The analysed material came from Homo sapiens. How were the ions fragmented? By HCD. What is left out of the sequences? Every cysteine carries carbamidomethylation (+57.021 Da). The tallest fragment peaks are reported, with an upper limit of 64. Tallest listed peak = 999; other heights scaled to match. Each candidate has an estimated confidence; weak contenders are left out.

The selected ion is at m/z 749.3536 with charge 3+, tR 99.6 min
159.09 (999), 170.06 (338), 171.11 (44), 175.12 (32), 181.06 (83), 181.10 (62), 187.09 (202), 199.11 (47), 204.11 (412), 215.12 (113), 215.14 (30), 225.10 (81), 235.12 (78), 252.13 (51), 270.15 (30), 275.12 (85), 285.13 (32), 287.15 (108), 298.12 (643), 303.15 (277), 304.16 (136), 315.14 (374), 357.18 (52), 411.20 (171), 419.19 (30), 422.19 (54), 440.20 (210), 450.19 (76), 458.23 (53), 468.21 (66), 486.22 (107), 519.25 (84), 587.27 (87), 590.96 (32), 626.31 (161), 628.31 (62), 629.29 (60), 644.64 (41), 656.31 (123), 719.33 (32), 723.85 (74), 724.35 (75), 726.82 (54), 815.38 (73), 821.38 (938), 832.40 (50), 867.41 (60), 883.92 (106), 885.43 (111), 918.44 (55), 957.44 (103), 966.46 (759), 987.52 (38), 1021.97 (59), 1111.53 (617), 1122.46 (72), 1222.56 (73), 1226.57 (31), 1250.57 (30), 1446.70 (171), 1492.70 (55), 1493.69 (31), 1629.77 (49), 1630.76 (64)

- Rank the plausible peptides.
  WQPTASEPVKDADPHFHHF
How sure: confident

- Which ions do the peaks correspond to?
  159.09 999 imm(W)
170.06 338 n/a
171.11 44 int PT-CO
175.12 32 n/a
181.06 83 n/a
181.10 62 int PT-H2O
187.09 202 n/a
199.11 47 int PT
204.11 412 n/a
215.12 113 n/a
215.14 30 n/a
225.10 81 n/a
235.12 78 int PH
252.13 51 int PTA-H2O
270.15 30 int PTA
275.12 85 int HH
285.13 32 y2-H2O
287.15 108 a2
298.12 643 b2-NH3
303.15 277 y2
304.16 136 n/a
315.14 374 b2
357.18 52 int PTAS
411.20 171 y6²⁺
419.19 30 n/a
422.19 54 y3-H2O
440.20 210 y3
450.19 76 n/a
458.23 53 n/a
468.21 66 n/a
486.22 107 int PTASE
519.25 84 int PHFH
587.27 87 y4
590.96 32 n/a
626.31 161 int PVKDAD
628.31 62 n/a
629.29 60 n/a
644.64 41 n/a
656.31 123 int PHFHH
719.33 32 n/a
723.85 74 y12²⁺
724.35 75 y12²⁺ 13C
726.82 54 n/a
815.38 73 n/a
821.38 938 y6
832.40 50 n/a
867.41 60 y15²⁺
883.92 106 n/a
885.43 111 n/a
918.44 55 n/a
957.44 103 y17-H2O²⁺
966.46 759 y17²⁺
987.52 38 n/a
1021.97 59 y18-NH3²⁺
1111.53 617 n/a
1122.46 72 y9
1222.56 73 b11-NH3
1226.57 31 n/a
1250.57 30 y10
1446.70 171 y12
1492.70 55 n/a
1493.69 31 n/a
1629.77 49 n/a
1630.76 64 n/a

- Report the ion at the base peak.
  At m/z 159.09: imm(W), corresponding to the immonium ion of tryptophan.

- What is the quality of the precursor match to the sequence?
  The computed m/z is 749.3520; the error is therefore +2.2 ppm.

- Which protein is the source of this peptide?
  Cytokine-like nuclear factor N-PAC (GLYR1, Q49A26), residues 202 to 220.